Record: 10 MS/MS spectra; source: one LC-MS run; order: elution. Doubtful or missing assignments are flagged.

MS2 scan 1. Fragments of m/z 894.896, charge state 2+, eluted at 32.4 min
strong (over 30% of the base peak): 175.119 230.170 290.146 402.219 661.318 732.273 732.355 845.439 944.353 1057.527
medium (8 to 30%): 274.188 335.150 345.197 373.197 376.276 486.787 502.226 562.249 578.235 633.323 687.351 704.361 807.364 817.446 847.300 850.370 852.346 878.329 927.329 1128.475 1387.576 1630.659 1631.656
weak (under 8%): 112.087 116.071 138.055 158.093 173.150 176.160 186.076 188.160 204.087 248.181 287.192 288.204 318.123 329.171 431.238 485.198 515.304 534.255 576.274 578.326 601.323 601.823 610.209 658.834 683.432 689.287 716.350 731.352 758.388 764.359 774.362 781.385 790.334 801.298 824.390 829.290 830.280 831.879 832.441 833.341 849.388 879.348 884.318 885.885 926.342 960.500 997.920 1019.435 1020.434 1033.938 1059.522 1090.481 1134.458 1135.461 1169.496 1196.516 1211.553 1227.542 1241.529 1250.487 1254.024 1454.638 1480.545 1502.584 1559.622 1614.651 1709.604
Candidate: [TMT6plex]-GDC[Carbamidomethyl]VALPN[Ammonia-loss]GDGGEC[Carbamidomethyl]R [0.70]; else other [0.30]
Ion assignments:
- 112.087: imm. R-17
- 158.093: y(1)-17
- 175.119: y(1)
- 230.170: whole tag
- 287.192: b(1)
- 318.123: y(2)-17
- 335.150: y(2)
- 402.219: b(2)
- 534.255: a(3)
- 562.249: b(3)
- 578.235: y(5)
- 633.323: a(4)
- 661.318: b(4)
- 704.361: a(5)
- 732.273: y(7)-18
- 732.355: b(5)
- 817.446: a(6)
- 829.290: y(8)-18
- 830.280: y(8)-17
- 845.439: b(6)
- 847.300: y(8)
- 885.885: precursor-18^2
- 926.342: y(9)-18
- 927.329: y(9)-17
- 944.353: y(9)
- 1128.475: y(11)
- 1211.553: b(10)
- 1227.542: y(12)
- 1387.576: y(13)
- 1454.638: b(13)

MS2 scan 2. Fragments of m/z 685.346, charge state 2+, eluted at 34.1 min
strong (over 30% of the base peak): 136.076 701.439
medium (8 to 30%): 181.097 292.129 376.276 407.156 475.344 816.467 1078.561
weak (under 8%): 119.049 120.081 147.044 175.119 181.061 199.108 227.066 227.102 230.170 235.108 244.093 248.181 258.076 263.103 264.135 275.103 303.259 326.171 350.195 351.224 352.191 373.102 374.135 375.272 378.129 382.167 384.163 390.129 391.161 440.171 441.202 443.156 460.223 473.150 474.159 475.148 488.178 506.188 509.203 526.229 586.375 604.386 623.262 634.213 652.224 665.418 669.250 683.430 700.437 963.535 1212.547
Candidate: YQDFDPEVK[TMT6plex] [0.99]
Ion assignments:
- 120.081: imm. F
- 136.076: imm. Y
- 199.108: internal PE-28
- 227.102: internal PE
- 230.170: whole tag
- 235.108: internal DF-28
- 244.093: internal QD
- 263.103: internal DF
- 264.135: a(2)
- 275.103: b(2)-17
- 292.129: b(2)
- 326.171: internal PEV
- 351.224: y(4)^2
- 376.276: y(1)
- 378.129: internal DFD
- 390.129: b(3)-17
- 391.161: internal QDF
- 407.156: b(3)
- 475.344: y(2)
- 506.188: internal QDFD
- 586.375: y(3)-18
- 604.386: y(3)
- 652.224: b(5)-17
- 669.250: b(5)
- 683.430: y(4)-18
- 701.439: y(4)
- 816.467: y(5)
- 963.535: y(6)
- 1078.561: y(7)

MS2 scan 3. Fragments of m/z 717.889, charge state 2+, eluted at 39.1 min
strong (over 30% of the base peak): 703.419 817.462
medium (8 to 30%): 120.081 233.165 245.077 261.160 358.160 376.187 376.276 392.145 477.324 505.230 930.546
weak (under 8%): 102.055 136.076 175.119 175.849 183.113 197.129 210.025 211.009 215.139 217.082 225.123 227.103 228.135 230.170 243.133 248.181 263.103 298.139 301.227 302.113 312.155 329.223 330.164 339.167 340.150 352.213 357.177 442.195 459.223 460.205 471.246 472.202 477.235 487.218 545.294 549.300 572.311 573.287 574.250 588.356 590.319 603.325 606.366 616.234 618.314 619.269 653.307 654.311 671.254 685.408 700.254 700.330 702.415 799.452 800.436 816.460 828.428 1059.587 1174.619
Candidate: LFDEINPETK[TMT6plex] [0.99]
Ion assignments:
- 102.055: imm. E
- 120.081: imm. F
- 215.139: internal EI-28
- 217.082: internal DE-28
- 225.123: internal EI-18
- 227.103: internal PE
- 228.135: internal IN
- 230.170: whole tag
- 233.165: a(2)
- 243.133: internal EI
- 245.077: internal DE
- 261.160: b(2)
- 263.103: internal FD
- 339.167: internal EIN-18
- 340.150: internal DEI-18
- 357.177: internal EIN
- 358.160: internal DEI
- 376.187: b(3)
- 376.276: y(1)
- 392.145: internal FDE
- 442.195: internal NPET
- 472.202: internal DEIN
- 477.235: a(4)
- 477.324: y(2)
- 487.218: b(4)-18
- 505.230: b(4)
- 588.356: y(3)-18
- 590.319: a(5)
- 606.366: y(3)
- 618.314: b(5)
- 685.408: y(4)-18
- 703.419: y(4)
- 799.452: y(5)-18
- 800.436: y(5)-17
- 817.462: y(5)
- 930.546: y(6)
- 1059.587: y(7)
- 1174.619: y(8)

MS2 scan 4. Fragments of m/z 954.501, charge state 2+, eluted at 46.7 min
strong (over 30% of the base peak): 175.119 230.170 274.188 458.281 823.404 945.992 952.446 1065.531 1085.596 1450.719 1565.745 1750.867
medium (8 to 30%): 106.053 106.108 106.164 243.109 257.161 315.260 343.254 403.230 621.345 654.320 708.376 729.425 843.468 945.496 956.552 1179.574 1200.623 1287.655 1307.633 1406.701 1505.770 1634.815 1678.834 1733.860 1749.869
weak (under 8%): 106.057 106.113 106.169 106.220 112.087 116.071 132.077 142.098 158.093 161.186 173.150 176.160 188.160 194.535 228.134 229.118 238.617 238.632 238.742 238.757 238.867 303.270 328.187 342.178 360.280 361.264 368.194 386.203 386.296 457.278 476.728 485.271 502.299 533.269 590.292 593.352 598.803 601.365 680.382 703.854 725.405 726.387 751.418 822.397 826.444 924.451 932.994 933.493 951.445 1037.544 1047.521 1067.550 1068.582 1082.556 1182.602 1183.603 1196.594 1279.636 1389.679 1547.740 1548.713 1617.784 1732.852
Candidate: [TMT6plex]-LDYSDEINQVVEVR [0.99]
Ion assignments:
- 112.087: imm. R-17
- 158.093: y(1)-17
- 175.119: y(1)
- 228.134: internal IN
- 229.118: internal VE
- 230.170: whole tag
- 243.109: internal NQ
- 257.161: y(2)-17
- 274.188: y(2)
- 315.260: a(1)
- 328.187: internal VVE
- 342.178: internal NQV
- 343.254: b(1)
- 386.203: y(3)-17
- 403.230: y(3)
- 458.281: b(2)
- 485.271: y(4)-17
- 502.299: y(4)
- 593.352: a(3)
- 601.365: y(5)
- 621.345: b(3)
- 680.382: a(4)
- 708.376: b(4)
- 729.425: y(6)
- 823.404: b(5)
- 826.444: y(7)-17
- 843.468: y(7)
- 924.451: a(6)
- 945.496: precursor-18^2
- 945.992: precursor-17^2
- 952.446: b(6)
- 956.552: y(8)
- 1047.521: b(7)-18
- 1065.531: b(7)
- 1085.596: y(9)
- 1179.574: b(8)
- 1182.602: y(10)-18
- 1183.603: y(10)-17
- 1200.623: y(10)
- 1279.636: a(9)
- 1287.655: y(11)
- 1307.633: b(9)
- 1389.679: b(10)-17
- 1406.701: b(10)
- 1450.719: y(12)
- 1505.770: b(11)
- 1547.740: y(13)-18
- 1548.713: y(13)-17
- 1565.745: y(13)
- 1617.784: b(12)-17
- 1634.815: b(12)

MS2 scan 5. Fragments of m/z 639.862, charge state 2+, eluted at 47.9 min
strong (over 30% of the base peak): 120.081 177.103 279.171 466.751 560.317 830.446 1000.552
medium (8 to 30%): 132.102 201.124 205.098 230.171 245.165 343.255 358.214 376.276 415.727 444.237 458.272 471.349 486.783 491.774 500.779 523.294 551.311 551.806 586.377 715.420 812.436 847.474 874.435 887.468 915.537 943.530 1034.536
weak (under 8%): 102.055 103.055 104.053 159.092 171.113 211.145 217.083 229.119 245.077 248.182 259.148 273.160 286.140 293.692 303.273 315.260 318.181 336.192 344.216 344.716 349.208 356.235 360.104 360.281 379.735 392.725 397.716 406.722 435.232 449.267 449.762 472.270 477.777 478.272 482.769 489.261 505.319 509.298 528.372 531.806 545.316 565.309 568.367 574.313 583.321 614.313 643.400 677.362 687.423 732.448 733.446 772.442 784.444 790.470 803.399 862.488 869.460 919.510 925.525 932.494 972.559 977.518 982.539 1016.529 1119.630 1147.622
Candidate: LK[TMT6plex]DEDLGFL [0.99]
Ion assignments:
- 102.055: imm. E
- 120.081: imm. F
- 132.102: y(1)
- 171.113: internal LG
- 177.103: internal GF-28
- 201.124: internal DL-28
- 205.098: internal GF
- 217.083: internal DE-28
- 229.119: internal DL
- 230.171: whole tag
- 245.077: internal DE
- 279.171: y(2)
- 286.140: internal DLG
- 318.181: y(3)-18
- 336.192: y(3)
- 349.208: b(4)-18^2
- 358.214: b(4)^2
- 360.104: internal DED
- 406.722: b(5)-18^2
- 415.727: b(5)^2
- 471.349: b(2)
- 472.270: b(6)^2
- 491.774: b(7)-18^2
- 500.779: b(7)^2
- 565.309: b(8)-18^2
- 568.367: b(3)-18
- 574.313: b(8)^2
- 583.321: y(8)^2
- 586.377: b(3)
- 687.423: a(4)
- 715.420: b(4)
- 812.436: b(5)-18
- 830.446: b(5)
- 915.537: a(6)
- 925.525: b(6)-18
- 943.530: b(6)
- 972.559: a(7)
- 982.539: b(7)-18
- 1000.552: b(7)
- 1119.630: a(8)
- 1147.622: b(8)

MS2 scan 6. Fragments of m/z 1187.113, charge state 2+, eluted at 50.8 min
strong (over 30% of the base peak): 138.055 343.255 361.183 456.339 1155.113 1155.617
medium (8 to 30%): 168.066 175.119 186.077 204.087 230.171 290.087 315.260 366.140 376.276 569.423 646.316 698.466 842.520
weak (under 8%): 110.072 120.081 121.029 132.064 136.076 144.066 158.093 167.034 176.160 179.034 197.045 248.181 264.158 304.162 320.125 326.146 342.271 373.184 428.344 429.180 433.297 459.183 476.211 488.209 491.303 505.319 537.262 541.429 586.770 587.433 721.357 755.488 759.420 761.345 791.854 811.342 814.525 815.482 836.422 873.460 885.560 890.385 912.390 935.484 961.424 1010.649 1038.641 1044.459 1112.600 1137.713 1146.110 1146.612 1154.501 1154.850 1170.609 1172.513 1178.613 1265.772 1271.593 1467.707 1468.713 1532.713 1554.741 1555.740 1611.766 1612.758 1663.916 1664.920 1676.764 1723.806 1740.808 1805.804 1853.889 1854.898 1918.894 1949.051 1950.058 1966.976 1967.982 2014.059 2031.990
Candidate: [TMT6plex]-IILQ[Deamidated]GSPVVQM[Oxidation]AEDAVDGER [0.99]
Ion assignments:
- 158.093: y(1)-17
- 175.119: y(1)
- 230.171: whole tag
- 304.162: y(2)
- 315.260: a(1)
- 343.255: b(1)
- 361.183: y(3)
- 428.344: a(2)
- 456.339: b(2)
- 459.183: y(4)-17
- 476.211: y(4)
- 541.429: a(3)
- 569.423: b(3)
- 646.316: y(6)
- 698.466: b(4)
- 755.488: b(5)
- 761.345: y(7)
- 814.525: a(6)
- 842.520: b(6)
- 890.385: y(8)
- 961.424: y(9)
- 1010.649: a(8)
- 1038.641: b(8)
- 1044.459: y(10)-64
- 1137.713: b(9)
- 1155.113: precursor-64^2
- 1155.617: precursor-64^2 M+1
- 1172.513: y(11)-64
- 1265.772: b(10)
- 1271.593: y(12)-64
- 1467.707: y(14)-64
- 1468.713: y(14)-64 M+1
- 1554.741: y(15)-64
- 1555.740: y(15)-64 M+1
- 1611.766: y(16)-64
- 1612.758: y(16)-64 M+1
- 1663.916: b(14)-64
- 1664.920: b(14)-64 M+1
- 1740.808: y(17)-64
- 1853.889: y(18)-64
- 1854.898: y(18)-64 M+1
- 1949.051: b(17)-64
- 1950.058: b(17)-64 M+1
- 1966.976: y(19)-64
- 1967.982: y(19)-64 M+1

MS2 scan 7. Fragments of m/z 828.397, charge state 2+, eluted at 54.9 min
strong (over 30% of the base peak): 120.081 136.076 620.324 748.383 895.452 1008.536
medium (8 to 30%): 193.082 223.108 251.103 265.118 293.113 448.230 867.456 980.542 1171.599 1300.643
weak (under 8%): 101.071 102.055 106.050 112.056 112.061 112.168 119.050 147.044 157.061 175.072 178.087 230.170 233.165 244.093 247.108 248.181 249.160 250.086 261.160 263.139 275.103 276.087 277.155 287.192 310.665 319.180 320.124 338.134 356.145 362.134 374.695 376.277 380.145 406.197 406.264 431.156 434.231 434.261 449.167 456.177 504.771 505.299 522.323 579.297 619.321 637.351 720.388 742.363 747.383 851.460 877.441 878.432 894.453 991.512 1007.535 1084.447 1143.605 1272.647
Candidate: [TMT6plex]-GFADQFLYEYSS [0.99]
Ion assignments:
- 101.071: imm. Q
- 102.055: imm. E
- 106.050: y(1)
- 120.081: imm. F
- 136.076: imm. Y
- 175.072: y(2)-18
- 193.082: y(2)
- 223.108: internal YS-28
- 230.170: whole tag
- 233.165: internal FL-28
- 244.093: internal DQ
- 249.160: internal LY-28
- 251.103: internal YS
- 261.160: internal FL
- 265.118: internal YE-28
- 275.103: internal YE-18
- 277.155: internal LY
- 287.192: b(1)
- 293.113: internal YE
- 338.134: y(3)-18
- 356.145: y(3)
- 362.134: internal EYS-18
- 380.145: internal EYS
- 406.197: internal LYE
- 406.264: a(2)
- 434.261: b(2)
- 456.177: internal YEY
- 505.299: b(3)
- 620.324: b(4)
- 720.388: a(5)
- 748.383: b(5)
- 867.456: a(6)
- 877.441: b(6)-18
- 878.432: b(6)-17
- 895.452: b(6)
- 980.542: a(7)
- 991.512: b(7)-17
- 1008.536: b(7)
- 1143.605: a(8)
- 1171.599: b(8)
- 1272.647: a(9)
- 1300.643: b(9)

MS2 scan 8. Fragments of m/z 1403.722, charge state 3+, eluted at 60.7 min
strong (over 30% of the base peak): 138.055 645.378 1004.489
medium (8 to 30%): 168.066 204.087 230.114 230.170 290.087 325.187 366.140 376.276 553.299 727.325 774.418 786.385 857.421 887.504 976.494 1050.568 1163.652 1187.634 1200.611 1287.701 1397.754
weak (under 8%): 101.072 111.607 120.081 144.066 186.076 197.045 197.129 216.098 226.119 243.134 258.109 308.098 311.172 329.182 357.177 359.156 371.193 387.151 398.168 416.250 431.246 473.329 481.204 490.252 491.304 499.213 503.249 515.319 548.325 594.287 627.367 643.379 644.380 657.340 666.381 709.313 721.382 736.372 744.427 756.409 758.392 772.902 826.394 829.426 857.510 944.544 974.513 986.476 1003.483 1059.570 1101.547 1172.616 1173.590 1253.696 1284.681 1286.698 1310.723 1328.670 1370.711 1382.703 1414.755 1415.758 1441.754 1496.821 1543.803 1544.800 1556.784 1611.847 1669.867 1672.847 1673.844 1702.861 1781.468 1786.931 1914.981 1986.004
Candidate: [TMT6plex]-GGSPEEAFPVQLDLTTNPQGDTLDVSFLYLEPGDK[TMT6plex] via the M+1 peak [0.98]
Ion assignments:
- 101.072: imm. Q
- 120.081: imm. F
- 197.129: internal PV
- 216.098: internal TN
- 226.119: internal PQ
- 230.170: whole tag
- 243.134: internal LE
- 325.187: internal PVQ
- 357.177: internal QLD
- 376.276: y(1)
- 398.168: internal PQGD
- 431.246: b(3)
- 491.304: y(2)
- 499.213: internal PQGDT
- 503.249: internal YLEP
- 548.325: y(3)
- 553.299: internal PVQLD
- 627.367: y(4)-18
- 645.378: y(4)
- 657.340: b(5)
- 666.381: internal PVQLDL
- 756.409: y(5)-18
- 758.392: a(6)
- 774.418: y(5)
- 786.385: b(6)
- 829.426: a(7)
- 857.421: b(7)
- 887.504: y(6)
- 976.494: a(8)
- 986.476: b(8)-18
- 1004.489: b(8)
- 1050.568: y(7)
- 1101.547: b(9)
- 1163.652: y(8)
- 1172.616: a(10)
- 1200.611: b(10)
- 1310.723: y(9)
- 1328.670: b(11)
- 1397.754: y(10)
- 1441.754: b(12)
- 1496.821: y(11)
- 1556.784: b(13)
- 1611.847: y(12)
- 1669.867: b(14)
- 1986.004: b(17)

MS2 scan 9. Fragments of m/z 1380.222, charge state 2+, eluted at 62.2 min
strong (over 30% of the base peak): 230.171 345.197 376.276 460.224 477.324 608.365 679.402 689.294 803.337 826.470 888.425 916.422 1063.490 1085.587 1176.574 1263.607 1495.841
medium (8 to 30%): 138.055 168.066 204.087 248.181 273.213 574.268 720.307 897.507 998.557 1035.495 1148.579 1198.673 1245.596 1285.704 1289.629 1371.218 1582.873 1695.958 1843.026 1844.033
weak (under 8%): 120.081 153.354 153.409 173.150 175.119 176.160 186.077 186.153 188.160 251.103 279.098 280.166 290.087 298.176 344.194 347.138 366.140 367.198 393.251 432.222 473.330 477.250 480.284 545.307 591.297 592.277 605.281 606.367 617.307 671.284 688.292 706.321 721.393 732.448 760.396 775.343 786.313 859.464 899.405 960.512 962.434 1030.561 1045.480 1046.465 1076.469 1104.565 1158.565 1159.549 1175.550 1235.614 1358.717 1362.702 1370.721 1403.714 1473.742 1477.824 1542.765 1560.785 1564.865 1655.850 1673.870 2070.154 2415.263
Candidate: [TMT6plex]-N[Deamidated]DNDNIFLSPLSISTAFAMTK[TMT6plex] via the M+1 peak [0.90]
Ion assignments:
- 120.081: imm. F
- 230.171: whole tag
- 280.166: internal LSP-18
- 298.176: internal LSP
- 345.197: b(1)
- 376.276: y(1)
- 460.224: b(2)
- 477.324: y(2)
- 574.268: b(3)
- 608.365: y(3)
- 671.284: b(4)-18
- 679.402: y(4)
- 689.294: b(4)
- 775.343: a(5)
- 786.313: b(5)-17
- 803.337: b(5)
- 826.470: y(5)
- 888.425: a(6)
- 897.507: y(6)
- 916.422: b(6)
- 998.557: y(7)
- 1035.495: a(7)
- 1045.480: b(7)-18
- 1046.465: b(7)-17
- 1063.490: b(7)
- 1085.587: y(8)
- 1148.579: a(8)
- 1158.565: b(8)-18
- 1159.549: b(8)-17
- 1176.574: b(8)
- 1198.673: y(9)
- 1235.614: a(9)
- 1245.596: b(9)-18
- 1263.607: b(9)
- 1285.704: y(10)
- 1370.721: precursor-18^2
- 1371.218: precursor-17^2
- 1473.742: b(11)
- 1477.824: y(12)-18
- 1495.841: y(12)
- 1542.765: b(12)-18
- 1560.785: b(12)
- 1564.865: y(13)-18
- 1582.873: y(13)
- 1655.850: b(13)-18
- 1673.870: b(13)
- 1695.958: y(14)
- 1843.026: y(15)
- 1844.033: y(15) M+1
- 2070.154: y(17)

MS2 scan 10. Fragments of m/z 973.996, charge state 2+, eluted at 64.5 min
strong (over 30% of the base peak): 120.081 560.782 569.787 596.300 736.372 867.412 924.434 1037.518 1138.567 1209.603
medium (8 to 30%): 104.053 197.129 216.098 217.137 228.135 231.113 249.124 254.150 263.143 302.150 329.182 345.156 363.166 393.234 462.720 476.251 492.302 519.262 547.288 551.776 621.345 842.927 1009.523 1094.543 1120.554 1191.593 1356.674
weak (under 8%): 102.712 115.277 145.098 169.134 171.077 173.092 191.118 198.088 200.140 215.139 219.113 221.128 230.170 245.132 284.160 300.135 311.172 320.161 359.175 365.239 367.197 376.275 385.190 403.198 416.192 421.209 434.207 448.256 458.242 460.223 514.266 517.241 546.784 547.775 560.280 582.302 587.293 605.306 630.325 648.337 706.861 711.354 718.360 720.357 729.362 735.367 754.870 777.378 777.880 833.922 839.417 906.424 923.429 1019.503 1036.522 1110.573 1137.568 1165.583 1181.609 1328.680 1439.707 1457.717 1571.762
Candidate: [TMT6plex]-YVEDMGLTAFTNLMI [0.99]
Ion assignments:
- 104.053: imm. M
- 120.081: imm. F
- 145.098: internal TA-28
- 173.092: internal TA
- 191.118: internal AF-28
- 197.129: internal LT-18
- 198.088: internal TN-18
- 200.140: internal NL-28
- 215.139: internal LT
- 216.098: internal TN
- 219.113: internal AF
- 221.128: internal FT-28
- 228.135: internal NL
- 230.170: whole tag
- 231.113: internal FT-18
- 245.132: y(2)-18
- 249.124: internal FT
- 263.143: y(2)
- 302.150: internal TAF-18
- 311.172: internal TNL-18
- 320.161: internal TAF
- 329.182: internal TNL
- 345.156: internal FTN-18
- 359.175: internal NLM
- 363.166: internal FTN
- 365.239: a(1)
- 393.234: b(1)
- 403.198: internal MGLT
- 421.209: internal TAFT
- 434.207: internal AFTN
- 460.223: internal TNLM
- 476.251: internal FTNL
- 492.302: b(2)
- 621.345: b(3)
- 718.360: b(4)-18
- 736.372: b(4)
- 839.417: a(5)
- 867.412: b(5)
- 906.424: b(6)-18
- 924.434: b(6)
- 1009.523: a(7)
- 1019.503: b(7)-18
- 1037.518: b(7)
- 1110.573: a(8)
- 1120.554: b(8)-18
- 1138.567: b(8)
- 1181.609: a(9)
- 1191.593: b(9)-18
- 1209.603: b(9)
- 1328.680: a(10)
- 1356.674: b(10)
- 1439.707: b(11)-18
- 1457.717: b(11)
- 1571.762: b(12)

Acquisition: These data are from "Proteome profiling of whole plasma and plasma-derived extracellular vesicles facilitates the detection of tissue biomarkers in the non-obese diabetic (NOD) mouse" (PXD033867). Derived from Mus musculus. Sample conditions: strain: NOD; fraction: HiRIEF fraction 01. Digestion enzyme: trypsin. Data were collected with HCD fragmentation on Q Exactive HF.